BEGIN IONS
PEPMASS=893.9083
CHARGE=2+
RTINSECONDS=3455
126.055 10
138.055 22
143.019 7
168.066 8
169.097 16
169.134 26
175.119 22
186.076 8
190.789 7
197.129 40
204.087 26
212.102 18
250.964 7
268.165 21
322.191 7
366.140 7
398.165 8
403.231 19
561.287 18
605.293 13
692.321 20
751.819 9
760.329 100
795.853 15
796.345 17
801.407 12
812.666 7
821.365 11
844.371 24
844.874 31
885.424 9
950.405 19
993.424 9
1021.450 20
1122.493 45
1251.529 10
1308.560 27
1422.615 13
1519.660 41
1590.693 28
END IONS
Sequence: VPAPNGETAEESSDVER (99%)
Modified residues: none
Molecular formula: C72H115N21O32
Explained intensity: 77%
Bonds covered: 14 of 16
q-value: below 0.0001
Assigned peaks: internal PA 169.10, a2 169.13, y1 175.12, b2 197.13, internal PN 212.10, b3 268.17, internal PNGE 398.17, y3 403.23, y5 605.29, y6 692.32, y14-NH3(2+) 751.82, y14(2+) 760.33, y15(2+) 795.85, y7 821.37, y16(2+) 844.37, y16(2+) 13C 844.87, y8 950.41, y9 1021.45, y10 1122.49, y11 1251.53, y12 1308.56, y13 1422.62, y14 1519.66, y15 1590.69

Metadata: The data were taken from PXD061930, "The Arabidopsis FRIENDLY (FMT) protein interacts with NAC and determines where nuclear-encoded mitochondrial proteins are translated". The sample was prepared from Arabidopsis thaliana. The sample: material: seedlings; time: 8 days growth, 6 h biotin labelling; medium: liquid medium; extract: streptavidin-purified biotinylated proteins, on-bead trypsin digest. Proteins were subjected to digestion with trypsin. Acquisition instrument: Q Exactive Plus.